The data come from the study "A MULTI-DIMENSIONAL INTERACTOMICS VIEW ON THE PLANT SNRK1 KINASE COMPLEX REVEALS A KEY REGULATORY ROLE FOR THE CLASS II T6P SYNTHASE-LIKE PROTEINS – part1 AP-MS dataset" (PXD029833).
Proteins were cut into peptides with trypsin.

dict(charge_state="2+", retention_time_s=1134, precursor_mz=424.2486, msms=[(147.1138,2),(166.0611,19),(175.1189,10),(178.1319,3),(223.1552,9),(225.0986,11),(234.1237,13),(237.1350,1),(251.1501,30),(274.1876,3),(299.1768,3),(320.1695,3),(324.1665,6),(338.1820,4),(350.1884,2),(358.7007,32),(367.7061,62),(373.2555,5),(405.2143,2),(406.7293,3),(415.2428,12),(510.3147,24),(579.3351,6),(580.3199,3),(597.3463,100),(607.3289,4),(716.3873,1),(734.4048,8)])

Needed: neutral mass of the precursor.
With 1.00728 as the proton mass, (m/z − 1.00728) × 2 = 846.483 Da.

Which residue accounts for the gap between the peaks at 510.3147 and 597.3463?
Here the gap is 87.0316, a match for serine (S) with its residue mass of 87.0320.

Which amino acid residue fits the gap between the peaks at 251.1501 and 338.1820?
Between the peaks lies a gap of 87.0319, matching serine (S), for which the residue mass is 87.0320.

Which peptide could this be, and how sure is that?
IHSHVVR
Estimated confidence: 99%

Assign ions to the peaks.
m/z 597.35: y(5)
m/z 367.71: y(6)++
m/z 358.70: y(6)-H2O++
m/z 251.15: b(2)
m/z 510.31: y(4)
m/z 415.24: parent-H2O++
m/z 225.10: internal HS
m/z 175.12: y(1)
m/z 223.16: a(2)
m/z 734.40: y(6)
m/z 579.34: y(5)-H2O
m/z 324.17: internal SHV
m/z 373.26: y(3)
m/z 338.18: b(3)
m/z 299.18: y(5)++
m/z 320.17: b(3)-H2O
m/z 274.19: y(2)
m/z 580.32: y(5)-NH3
m/z 237.14: internal HV